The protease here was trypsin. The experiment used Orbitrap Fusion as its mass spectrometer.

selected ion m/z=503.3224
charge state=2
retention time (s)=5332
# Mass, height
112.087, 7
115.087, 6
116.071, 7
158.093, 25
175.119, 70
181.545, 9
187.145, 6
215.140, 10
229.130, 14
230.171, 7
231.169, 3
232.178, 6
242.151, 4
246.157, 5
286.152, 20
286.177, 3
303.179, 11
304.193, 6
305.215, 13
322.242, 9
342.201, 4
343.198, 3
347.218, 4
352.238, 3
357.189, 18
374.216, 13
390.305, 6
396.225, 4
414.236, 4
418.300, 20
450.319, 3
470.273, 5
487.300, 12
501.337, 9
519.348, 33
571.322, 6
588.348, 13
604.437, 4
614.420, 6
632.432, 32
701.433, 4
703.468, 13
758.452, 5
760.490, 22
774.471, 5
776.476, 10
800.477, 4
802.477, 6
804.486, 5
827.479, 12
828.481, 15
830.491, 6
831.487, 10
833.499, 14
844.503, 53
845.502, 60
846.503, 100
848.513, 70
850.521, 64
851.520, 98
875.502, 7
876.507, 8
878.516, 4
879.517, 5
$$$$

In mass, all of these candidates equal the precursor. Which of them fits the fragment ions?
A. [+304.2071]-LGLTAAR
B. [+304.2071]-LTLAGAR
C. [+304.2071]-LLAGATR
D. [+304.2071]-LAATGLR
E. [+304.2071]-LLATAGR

B
Counting the matched b and y ions gives 5 for A, 11 for B, 3 for C, 3 for D and 5 for E.

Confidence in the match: 99%
Marked peaks: 112.087 = imm R-NH3; 158.093 = y1-NH3; 175.119 = y1; 229.130 = y2-NH3; 242.151 = internal LAG; 246.157 = y2; 286.152 = y3-NH3; 286.177 = internal TLA; 303.179 = y3; 305.215 = cleaved tag; 343.198 = internal TLAG; 357.189 = y4-NH3; 374.216 = y4; 390.305 = a1; 418.300 = b1; 470.273 = y5-NH3; 487.300 = y5; 501.337 = b2-H2O; 519.348 = b2; 571.322 = y6-NH3; 588.348 = y6; 604.437 = a3; 614.420 = b3-H2O; 632.432 = b3; 703.468 = b4; 760.490 = b5